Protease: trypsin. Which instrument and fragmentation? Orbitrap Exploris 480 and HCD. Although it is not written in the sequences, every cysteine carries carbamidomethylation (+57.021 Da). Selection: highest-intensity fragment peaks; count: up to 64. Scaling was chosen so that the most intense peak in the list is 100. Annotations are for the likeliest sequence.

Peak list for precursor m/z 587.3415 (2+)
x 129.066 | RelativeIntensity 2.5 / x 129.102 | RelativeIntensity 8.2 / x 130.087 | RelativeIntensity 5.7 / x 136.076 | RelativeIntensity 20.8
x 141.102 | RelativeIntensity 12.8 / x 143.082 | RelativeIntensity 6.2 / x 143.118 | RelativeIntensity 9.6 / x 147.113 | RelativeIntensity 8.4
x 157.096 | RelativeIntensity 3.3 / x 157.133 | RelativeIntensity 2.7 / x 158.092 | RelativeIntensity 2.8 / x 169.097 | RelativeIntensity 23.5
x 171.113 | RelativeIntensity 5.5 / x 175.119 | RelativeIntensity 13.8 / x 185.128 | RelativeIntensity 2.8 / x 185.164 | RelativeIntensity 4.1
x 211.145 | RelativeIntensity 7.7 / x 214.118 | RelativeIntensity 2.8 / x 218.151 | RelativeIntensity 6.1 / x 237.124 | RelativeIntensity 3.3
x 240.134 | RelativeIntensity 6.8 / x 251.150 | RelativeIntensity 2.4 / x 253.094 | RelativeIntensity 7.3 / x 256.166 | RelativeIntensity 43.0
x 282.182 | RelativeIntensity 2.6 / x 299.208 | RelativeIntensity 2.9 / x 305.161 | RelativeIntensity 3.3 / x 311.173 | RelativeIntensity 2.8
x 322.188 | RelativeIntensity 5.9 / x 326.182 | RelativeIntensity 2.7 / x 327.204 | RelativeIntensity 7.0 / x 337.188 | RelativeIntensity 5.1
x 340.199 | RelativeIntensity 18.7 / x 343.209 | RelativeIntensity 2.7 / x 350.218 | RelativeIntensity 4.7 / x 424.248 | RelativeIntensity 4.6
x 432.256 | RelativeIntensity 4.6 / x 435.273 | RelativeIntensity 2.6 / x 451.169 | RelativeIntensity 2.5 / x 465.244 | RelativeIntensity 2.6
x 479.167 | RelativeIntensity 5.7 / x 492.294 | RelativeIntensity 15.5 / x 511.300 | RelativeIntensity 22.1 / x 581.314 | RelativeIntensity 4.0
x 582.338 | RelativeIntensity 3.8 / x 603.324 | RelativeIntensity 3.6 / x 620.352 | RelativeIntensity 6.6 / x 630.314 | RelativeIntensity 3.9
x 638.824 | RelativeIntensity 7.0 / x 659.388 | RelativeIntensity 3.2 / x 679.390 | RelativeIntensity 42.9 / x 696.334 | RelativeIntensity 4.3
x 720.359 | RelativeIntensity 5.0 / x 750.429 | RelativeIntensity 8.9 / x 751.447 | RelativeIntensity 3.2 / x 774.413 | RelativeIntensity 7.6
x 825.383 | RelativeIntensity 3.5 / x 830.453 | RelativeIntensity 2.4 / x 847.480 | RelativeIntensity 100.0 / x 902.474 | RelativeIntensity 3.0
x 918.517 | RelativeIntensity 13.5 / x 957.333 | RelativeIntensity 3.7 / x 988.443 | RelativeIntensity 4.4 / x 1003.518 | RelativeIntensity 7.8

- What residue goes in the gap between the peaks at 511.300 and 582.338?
  The distance between the peaks is 71.038, which fits the residue mass of alanine (A), 71.037.

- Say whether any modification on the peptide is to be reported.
  The answer is no.

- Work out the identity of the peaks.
  y(1)+ +R at 175.12 | y(3)+ +PA at 343.21 | y(5)+ +PA at 511.30 | y(6)+ +A at 582.34 | y(7)+ +P at 679.39 | y(7)++ at 340.20 | y(8)+ +A at 750.43 | y(9)+ +P at 847.48 | y(10)+ +A at 918.52 | b(2)+ +AA at 143.08 | b(3)+ +I at 256.17 | b(4)+ +A at 327.20 | y(1)-NH3+ at 158.09 | y(3)-NH3+ at 326.18 | y(9)-NH3+ at 830.45 | a(4)+ at 299.21 | internal-AP-CO at 141.10 | internal-AI-CO at 157.13 | internal-AP at 169.10 | internal-AI at 185.13 | internal-APA at 240.13 | internal-IAP at 282.18 | internal-APAP at 337.19

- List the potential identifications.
  AAIAPAPAPAPAR
Confidence in the match: high, 99%